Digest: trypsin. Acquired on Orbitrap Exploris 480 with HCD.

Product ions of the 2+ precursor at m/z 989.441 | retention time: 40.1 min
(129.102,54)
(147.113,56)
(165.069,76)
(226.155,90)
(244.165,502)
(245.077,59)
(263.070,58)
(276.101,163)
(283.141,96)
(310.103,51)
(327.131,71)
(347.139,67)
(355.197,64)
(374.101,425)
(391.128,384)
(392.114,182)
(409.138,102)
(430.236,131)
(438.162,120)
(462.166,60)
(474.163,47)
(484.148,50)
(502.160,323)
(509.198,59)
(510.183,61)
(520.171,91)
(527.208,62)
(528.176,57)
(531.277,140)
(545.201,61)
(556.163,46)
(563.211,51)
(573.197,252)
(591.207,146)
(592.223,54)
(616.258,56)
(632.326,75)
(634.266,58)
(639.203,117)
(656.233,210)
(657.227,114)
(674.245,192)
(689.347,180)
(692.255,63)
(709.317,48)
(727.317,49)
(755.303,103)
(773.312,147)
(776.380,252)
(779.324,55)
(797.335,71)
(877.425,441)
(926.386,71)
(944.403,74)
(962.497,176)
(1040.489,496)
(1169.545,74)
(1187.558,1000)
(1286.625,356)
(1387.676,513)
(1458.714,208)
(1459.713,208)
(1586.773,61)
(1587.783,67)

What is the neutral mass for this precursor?
1976.867 Da, found by subtracting 1.00728 from the m/z and multiplying the difference by 2.

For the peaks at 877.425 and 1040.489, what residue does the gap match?
That is a gap of 163.064, so it matches tyrosine (Y) (residue mass 163.063).

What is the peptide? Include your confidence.
EDM[Oxidation]QATVFYTSGTTGEPK
Est. probability: 0.99

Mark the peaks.
129.102 = y1-18, 147.113 = y1, 226.155 = y2-18, 244.165 = y2, 245.077 = b2, 263.070 = int. DM[Oxidation], 276.101 = int. M[Oxidation]Q, 347.139 = int. M[Oxidation]QA, 355.197 = y3-18, 374.101 = b3-18, 391.128 = int. DM[Oxidation]Q, 392.114 = b3, 462.166 = int. DM[Oxidation]QA, 502.160 = b4-18, 520.171 = b4, 527.208 = b5-64, 531.277 = y5, 563.211 = a5, 573.197 = b5-18, 591.207 = b5, 632.326 = y6, 674.245 = b6-18, 689.347 = y7, 692.255 = b6, 773.312 = b7-18, 776.380 = y8, 877.425 = y9, 1040.489 = y10, 1169.545 = y11-18, 1187.558 = y11, 1286.625 = y12, 1387.676 = y13, 1458.714 = y14, 1459.713 = y14 M+1, 1586.773 = y15, 1587.783 = y15 M+1

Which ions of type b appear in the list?
b2, b3, b4, b5 and b6.

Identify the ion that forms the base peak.
The ion at m/z 1187.558 is y11, corresponding to the last 11 residues (FYTSGTTGEPK), charge 1+.